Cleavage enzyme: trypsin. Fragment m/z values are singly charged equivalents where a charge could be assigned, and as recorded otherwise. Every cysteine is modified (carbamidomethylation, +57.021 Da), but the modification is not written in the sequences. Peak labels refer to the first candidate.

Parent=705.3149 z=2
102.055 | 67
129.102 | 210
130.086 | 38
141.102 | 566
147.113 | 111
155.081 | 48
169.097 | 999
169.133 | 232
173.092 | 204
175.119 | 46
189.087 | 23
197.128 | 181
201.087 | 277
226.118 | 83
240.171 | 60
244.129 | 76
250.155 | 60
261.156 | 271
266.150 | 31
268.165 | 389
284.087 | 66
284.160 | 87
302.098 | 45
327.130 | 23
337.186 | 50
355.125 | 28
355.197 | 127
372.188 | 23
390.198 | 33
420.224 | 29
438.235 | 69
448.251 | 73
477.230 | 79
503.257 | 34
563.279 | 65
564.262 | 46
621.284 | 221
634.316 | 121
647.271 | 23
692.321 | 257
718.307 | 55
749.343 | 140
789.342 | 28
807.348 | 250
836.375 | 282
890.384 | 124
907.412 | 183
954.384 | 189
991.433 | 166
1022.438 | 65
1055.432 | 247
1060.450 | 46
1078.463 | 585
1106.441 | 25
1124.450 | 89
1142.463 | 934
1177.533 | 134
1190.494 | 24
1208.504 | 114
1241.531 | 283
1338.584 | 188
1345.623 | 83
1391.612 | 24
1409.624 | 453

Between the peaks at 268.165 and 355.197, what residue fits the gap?
Here the gap is 87.032, a match for serine (S) with its residue mass of 87.032.

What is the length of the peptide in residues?
Length: 14 residues.

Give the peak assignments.
147.11 = y1, 261.16 = y2, 390.20 = y3, 477.23 = y4, 564.26 = y5, 621.28 = y6, 692.32 = y7, 807.35 = y8, 954.38 = y9, 1055.43 = y10, 1142.46 = y11, 1241.53 = y12, 1338.58 = y13, 169.10 = b2, 268.17 = b3, 355.20 = b4, 718.31 = b7, 789.34 = b8, 129.10 = y1-H2O, 130.09 = y1-NH3, 244.13 = y2-NH3, 372.19 = y3-H2O, 890.38 = y9-CH4SO, 991.43 = y10-CH4SO, 1078.46 = y11-CH4SO, 1124.45 = y11-H2O, 1177.53 = y12-CH4SO, 250.16 = b3-H2O, 337.19 = b4-H2O, 438.24 = b5-H2O, 141.10 = a2, 240.17 = a3, 1409.62 = p, 169.13 = int. PV-CO, 189.09 = int. ST, 197.13 = int. PV, 266.15 = int. PVS-H2O, 284.16 = int. PVS, 647.27 = int. PVSTM[Oxidation]D, 102.06 = imm. E

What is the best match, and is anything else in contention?
APVSTM[Oxidation]DAGSSENK [near certain]

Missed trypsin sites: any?
The peptide contains none.

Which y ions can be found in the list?
y1, y2, y3, y4, y5, y6, y7, y8, y9, y10, y11, y12 and y13.

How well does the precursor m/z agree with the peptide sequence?
The error is +0.9 ppm, given a calculated m/z of 705.3143.